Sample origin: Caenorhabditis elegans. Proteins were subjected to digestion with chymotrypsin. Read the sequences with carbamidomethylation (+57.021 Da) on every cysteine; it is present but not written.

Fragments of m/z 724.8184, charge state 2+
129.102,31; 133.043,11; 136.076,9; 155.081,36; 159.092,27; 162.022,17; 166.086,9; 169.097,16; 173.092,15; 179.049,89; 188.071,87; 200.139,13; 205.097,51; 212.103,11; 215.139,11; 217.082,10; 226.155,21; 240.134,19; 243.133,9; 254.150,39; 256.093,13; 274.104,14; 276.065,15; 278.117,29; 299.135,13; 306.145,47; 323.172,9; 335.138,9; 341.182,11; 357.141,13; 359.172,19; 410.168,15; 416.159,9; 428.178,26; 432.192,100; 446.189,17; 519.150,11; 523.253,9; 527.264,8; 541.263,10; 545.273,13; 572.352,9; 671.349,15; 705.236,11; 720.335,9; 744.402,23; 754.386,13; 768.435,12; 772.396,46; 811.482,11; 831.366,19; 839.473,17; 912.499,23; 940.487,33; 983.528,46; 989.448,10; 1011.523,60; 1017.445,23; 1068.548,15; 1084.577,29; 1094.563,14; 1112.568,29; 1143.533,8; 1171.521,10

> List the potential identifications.
AKIDCDQWPGVC
Confidence: confident, 99%

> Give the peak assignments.
179.049 y1+
278.117 y2+
335.138 y3+
432.192 y4+
200.139 b2+
831.366 b7+
1017.445 b8+
1171.521 b10+
989.448 a8+
1143.533 a10+
254.150 internal PGV
519.150 internal DCDQ
133.043 Imm-C(cam)
159.092 Imm-W

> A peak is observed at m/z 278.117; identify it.
That's y2+ at m/z 278.117, in other words the last 2 residues (VC), charge 1+.

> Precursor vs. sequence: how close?
Theoretical m/z = 724.8185, thus error = -0.1 ppm.